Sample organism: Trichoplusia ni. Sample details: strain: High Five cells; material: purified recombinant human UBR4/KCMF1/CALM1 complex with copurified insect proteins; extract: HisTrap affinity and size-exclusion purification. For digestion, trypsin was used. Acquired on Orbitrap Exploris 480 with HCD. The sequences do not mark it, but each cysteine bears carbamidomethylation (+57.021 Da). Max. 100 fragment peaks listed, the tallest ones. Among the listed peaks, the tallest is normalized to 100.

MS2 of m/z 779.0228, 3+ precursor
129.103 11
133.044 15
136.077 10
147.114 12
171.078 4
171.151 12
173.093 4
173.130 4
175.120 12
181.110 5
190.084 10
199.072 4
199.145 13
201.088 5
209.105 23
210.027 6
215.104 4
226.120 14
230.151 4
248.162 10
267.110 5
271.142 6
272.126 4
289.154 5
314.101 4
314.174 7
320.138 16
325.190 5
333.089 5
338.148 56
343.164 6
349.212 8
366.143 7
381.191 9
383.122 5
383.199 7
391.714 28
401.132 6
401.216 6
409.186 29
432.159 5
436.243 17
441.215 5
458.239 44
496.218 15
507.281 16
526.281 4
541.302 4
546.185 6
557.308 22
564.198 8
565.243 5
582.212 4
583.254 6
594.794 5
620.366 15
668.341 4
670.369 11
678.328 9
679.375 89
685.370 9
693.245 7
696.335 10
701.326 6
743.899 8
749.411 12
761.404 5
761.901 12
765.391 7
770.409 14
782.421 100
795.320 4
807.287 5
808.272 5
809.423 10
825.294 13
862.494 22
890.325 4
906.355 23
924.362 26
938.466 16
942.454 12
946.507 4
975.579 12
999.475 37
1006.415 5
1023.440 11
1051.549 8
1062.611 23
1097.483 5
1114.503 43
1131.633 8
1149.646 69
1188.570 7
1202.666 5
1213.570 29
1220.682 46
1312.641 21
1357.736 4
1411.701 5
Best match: ESDSYENVVVVDGCPQVGPER 99%
Modified residues: only the fixed ones
Chemical formula: C97H151N27O38S
Calculated mass: 2334.0434 Da
Neutral mass: 2334.047 Da
Stretches of unproven order: E1-Y5, E6-N7, P19-E20
Identified fragments: 133.044 = imm(C(cam)); 136.077 = imm(Y); 175.120 = y1; 199.072 = b2-H2O; 272.126 = internal VDG; 314.101 = b3-H2O; 314.174 = internal VVD; 325.190 = internal PQV; 333.089 = internal DGC; 343.164 = internal ENV; 391.714 = y7++; 401.132 = b4-H2O; 401.216 = y3; 432.159 = internal VDGC; 441.215 = y4-NH3; 458.239 = y4; 557.308 = y5; 564.198 = b5-H2O; 582.212 = b5; 668.341 = y6-NH3; 685.370 = y6; 693.245 = b6-H2O; 765.391 = y7-NH3; 782.421 = y7; 807.287 = b7-H2O; 808.272 = b7-NH3; 825.294 = b7; 906.355 = b8-H2O; 924.362 = b8; 942.454 = y8; 999.475 = y9; 1006.415 = b9-NH3; 1023.440 = b9; 1097.483 = y10-NH3; 1114.503 = y10; 1213.570 = y11; 1312.641 = y12; 1411.701 = y13